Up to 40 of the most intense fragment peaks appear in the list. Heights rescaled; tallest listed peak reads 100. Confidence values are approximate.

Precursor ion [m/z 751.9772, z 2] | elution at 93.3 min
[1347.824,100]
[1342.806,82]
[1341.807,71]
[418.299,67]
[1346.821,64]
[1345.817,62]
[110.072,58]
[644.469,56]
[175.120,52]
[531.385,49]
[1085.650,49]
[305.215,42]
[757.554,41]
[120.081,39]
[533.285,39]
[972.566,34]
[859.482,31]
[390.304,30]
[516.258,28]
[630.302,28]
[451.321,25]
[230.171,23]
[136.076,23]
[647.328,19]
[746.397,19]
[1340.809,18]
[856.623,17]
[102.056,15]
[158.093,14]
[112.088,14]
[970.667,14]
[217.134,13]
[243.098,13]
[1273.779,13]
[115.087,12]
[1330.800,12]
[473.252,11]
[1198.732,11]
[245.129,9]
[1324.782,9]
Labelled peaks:
175.120 → y1 +R
533.285 → y5
647.328 → y6 +N
746.397 → y7 +V
859.482 → y8 +L
972.566 → y9 +I
1085.650 → y10 +L
418.299 → b1 +[+304.2071]-L
531.385 → b2 +L
644.469 → b3 +I
757.554 → b4 +L
856.623 → b5 +V
970.667 → b6 +N
158.093 → y1-NH3
516.258 → y5-NH3
630.302 → y6-NH3
390.304 → a1
217.134 → internal PF-CO
245.129 → internal PF
112.088 → immonium R-NH3
120.081 → immonium F
305.215 → whole tag
Possible identities:
1) [+304.2071]-LLILVNPFGGR | almost certain, 99%
Formula: C65[13C]7H120N16[15N]2O16 | Explained intensity: 53% | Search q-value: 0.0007 | Protein's organism: Mus musculus | Stretches of unproven order: P7-G10

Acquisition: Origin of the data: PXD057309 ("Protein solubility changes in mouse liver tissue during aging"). Species sampled: Mus musculus. Proteolytic enzyme: trypsin. The instrument was Orbitrap Exploris 480, and the fragmentation method was HCD.